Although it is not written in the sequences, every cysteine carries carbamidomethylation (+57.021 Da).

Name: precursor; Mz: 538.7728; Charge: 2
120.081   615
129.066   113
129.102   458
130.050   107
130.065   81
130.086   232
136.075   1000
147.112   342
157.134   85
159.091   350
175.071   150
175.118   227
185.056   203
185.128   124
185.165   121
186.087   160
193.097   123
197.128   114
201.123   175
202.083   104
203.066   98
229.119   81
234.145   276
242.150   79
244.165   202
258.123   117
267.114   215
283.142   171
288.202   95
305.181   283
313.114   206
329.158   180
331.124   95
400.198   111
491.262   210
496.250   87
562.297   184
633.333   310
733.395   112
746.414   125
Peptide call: DSQIAAWASK, probability 0.99
Calculated mass: 1075.5298 Da
Error: +1.1 ppm
Share of listed intensity explained: 47%
Cleavages seen: 8 of 9
Observed mass: 1075.531 Da
Peaks accounted for: 129.102 = y_1-H2O, 130.086 = y_1-NH3, 147.112 = y_1, 159.091 = Imm-W, 175.071 = a_2, 185.056 = b_2-H2O, 203.066 = b_2, 234.145 = y_2, 305.181 = y_3, 313.114 = b_3-H2O, 329.158 = internal-AAW, 331.124 = b_3, 400.198 = internal-AAWA, 491.262 = y_4, 562.297 = y_5, 633.333 = y_6, 746.414 = y_7

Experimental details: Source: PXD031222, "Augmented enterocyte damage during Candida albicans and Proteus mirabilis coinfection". Organisms in this study: Candida albicans and Proteus mirabilis HI4320. Cleavage enzyme: trypsin. Acquisition was done on Q Exactive HF.